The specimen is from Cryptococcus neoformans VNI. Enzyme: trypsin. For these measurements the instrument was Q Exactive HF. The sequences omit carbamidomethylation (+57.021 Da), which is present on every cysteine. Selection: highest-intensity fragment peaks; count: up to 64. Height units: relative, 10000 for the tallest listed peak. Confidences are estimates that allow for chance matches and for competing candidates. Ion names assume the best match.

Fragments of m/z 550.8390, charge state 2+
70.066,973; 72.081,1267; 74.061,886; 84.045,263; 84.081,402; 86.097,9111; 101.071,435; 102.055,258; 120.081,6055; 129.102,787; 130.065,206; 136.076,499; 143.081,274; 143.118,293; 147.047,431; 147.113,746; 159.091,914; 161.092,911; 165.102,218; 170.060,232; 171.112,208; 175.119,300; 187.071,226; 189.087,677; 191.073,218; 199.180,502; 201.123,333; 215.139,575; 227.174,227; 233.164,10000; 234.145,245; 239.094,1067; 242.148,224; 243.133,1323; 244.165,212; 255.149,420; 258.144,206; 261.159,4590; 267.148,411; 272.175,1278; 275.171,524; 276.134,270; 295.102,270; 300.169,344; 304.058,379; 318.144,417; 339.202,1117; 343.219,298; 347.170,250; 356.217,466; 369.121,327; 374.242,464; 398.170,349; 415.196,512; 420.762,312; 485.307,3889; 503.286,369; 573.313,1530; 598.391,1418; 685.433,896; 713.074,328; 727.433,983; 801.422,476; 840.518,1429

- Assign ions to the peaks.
  147.113: y1
275.171: y2
485.307: y4
598.391: y5
727.433: y6
840.518: y7
420.762: y7++
261.159: b2
374.242: b3
503.286: b4
129.102: y1-H2O
258.144: y2-NH3
233.164: a2
199.180: internal-II-CO
215.139: internal-IE-CO
227.174: internal-II
242.148: internal-LQ
243.133: internal-IE
339.202: internal-PLQ
356.217: internal-IIE
70.066: Imm-P
84.045: Imm-E-H2O
84.081: Imm-K-NH3
86.097: Imm-L/I
101.071: Imm-Q
102.055: Imm-E
120.081: Imm-F

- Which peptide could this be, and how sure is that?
  FIIEIPLQK
Confidence in the match: very strong, 99%

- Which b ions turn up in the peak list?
  b2, b3 and b4.

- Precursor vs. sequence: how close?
  The m/z should be 550.8393 in theory, so the error is -0.6 ppm.

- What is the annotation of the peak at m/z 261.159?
  You are looking at b2 at m/z 261.159, which corresponds to the first 2 residues (FI), charge 1+.

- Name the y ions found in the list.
  y1, y2, y4, y5, y6 and y7.